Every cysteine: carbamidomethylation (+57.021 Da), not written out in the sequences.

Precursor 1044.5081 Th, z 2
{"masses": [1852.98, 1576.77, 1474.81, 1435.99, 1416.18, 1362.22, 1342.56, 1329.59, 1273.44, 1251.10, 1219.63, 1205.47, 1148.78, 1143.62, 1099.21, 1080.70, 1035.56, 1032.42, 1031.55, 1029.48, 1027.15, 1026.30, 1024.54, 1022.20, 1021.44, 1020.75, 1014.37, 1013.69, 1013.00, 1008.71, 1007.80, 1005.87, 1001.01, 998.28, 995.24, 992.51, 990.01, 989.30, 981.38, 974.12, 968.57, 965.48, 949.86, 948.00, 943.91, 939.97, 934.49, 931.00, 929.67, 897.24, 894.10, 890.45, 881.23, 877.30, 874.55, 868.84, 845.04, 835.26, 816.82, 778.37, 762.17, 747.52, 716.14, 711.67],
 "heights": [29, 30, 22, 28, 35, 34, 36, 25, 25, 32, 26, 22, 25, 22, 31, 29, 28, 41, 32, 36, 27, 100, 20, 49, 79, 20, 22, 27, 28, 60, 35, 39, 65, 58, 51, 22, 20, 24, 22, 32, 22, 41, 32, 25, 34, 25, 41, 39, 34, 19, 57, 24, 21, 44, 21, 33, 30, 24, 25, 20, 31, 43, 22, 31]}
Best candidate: ADLIVYATGYGSMNEWVAK
ID confidence: strong
PTMs: none
Theoretical neutral mass: 2087.0034 Da
Precursor mass error: -0.8 ppm
Bond coverage: 4 of 18
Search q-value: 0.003
Taxon: Ceratopteris richardii
Neutral mass: 2087.002 Da
Annotation:
m/z 877.30: y7
m/z 1021.44: y9
m/z 1342.56: y12
m/z 1576.77: y14
m/z 1035.56: precursor-H2O(2+)

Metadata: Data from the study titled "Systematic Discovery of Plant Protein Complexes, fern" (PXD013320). This sample is of Ceratopteris richardii origin. Recorded for this sample: run type: fraction series; material: frond extract; extract: native extract, size exclusion chromatography. Proteins were proteolysed with trypsin. For these measurements the instrument was Orbitrap Fusion. Fragment tolerance: 0.5 m/z.